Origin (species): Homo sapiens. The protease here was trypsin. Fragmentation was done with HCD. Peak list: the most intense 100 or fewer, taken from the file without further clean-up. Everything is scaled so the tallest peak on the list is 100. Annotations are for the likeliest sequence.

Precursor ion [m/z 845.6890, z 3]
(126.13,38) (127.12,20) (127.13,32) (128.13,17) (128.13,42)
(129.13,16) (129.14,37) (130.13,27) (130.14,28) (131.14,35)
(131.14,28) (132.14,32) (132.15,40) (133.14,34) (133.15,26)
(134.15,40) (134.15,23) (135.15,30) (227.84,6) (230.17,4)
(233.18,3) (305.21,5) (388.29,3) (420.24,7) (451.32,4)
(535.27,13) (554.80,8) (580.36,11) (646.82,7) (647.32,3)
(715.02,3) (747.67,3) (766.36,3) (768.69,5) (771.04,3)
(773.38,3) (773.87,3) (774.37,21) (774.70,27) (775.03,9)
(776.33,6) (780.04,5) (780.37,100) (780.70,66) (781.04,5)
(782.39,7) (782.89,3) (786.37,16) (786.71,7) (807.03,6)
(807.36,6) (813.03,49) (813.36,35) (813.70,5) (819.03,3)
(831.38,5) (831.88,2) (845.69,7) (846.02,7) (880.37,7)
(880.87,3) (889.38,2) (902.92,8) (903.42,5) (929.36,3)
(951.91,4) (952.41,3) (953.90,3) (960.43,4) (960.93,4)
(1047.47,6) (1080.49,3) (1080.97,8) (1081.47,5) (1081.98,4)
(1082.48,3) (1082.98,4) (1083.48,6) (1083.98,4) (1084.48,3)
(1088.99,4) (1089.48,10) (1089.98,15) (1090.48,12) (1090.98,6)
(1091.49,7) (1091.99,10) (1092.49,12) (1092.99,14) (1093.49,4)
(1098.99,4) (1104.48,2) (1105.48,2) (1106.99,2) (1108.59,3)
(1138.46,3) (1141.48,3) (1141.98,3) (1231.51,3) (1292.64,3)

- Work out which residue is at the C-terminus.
  Lysine, K.

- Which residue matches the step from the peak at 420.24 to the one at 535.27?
  The spacing of 115.03 matches aspartate (D), whose residue mass is 115.03.

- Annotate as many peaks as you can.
  y1+ (451.32); y2+ (580.36); y6+ (1108.59); y6++ (554.80); y10++ (831.38); b1+ (420.24); b2+ (535.27); y8-H3PO4+ (1292.64); y8-H3PO4++ (646.82); y10-H3PO4++ (782.39); y11-NH3++ (880.37); y13-H3PO4++ (951.91); b5-H3PO4+ (776.33); b7-H3PO4+ (1047.47); b13-H3PO4++ (929.36); parent-H3PO4+++ (813.03); parent+++ (845.69); tag ion (305.21); reporter ion (126.13); reporter ion (127.12); reporter ion (127.13); reporter ion (128.13); reporter ion (128.13); reporter ion (129.13); reporter ion (129.14); reporter ion (130.13); reporter ion (130.14); reporter ion (131.14); reporter ion (131.14); reporter ion (132.14); reporter ion (132.15); reporter ion (133.14); reporter ion (133.15); reporter ion (134.15); reporter ion (134.15); reporter ion (135.15); y8-H3PO4++ 13C (647.32); y10-H3PO4++ 13C (782.89); parent-H3PO4+++ 13C (813.36); parent-H3PO4+++ 13C2 (813.70); y10++ 13C (831.88); parent+++ 13C (846.02); y11-NH3++ 13C (880.87); y13-H3PO4++ 13C (952.41)

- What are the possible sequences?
  [+304.2071]-DDGS[+79.9663]DRDS[+79.9663]DREQDEK[+304.2071]
ID confidence: 99%

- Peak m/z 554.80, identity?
  m/z 554.80 is identified as y6++, representing the last 6 residues (REQDEK), charge 2+.

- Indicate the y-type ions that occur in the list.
  y1, y2, y6 and y10.

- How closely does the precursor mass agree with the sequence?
  Error in ppm: -0.2 (calculated m/z 845.6892).

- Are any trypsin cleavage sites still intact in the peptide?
  Yes: after R6 and R10 (2 in all).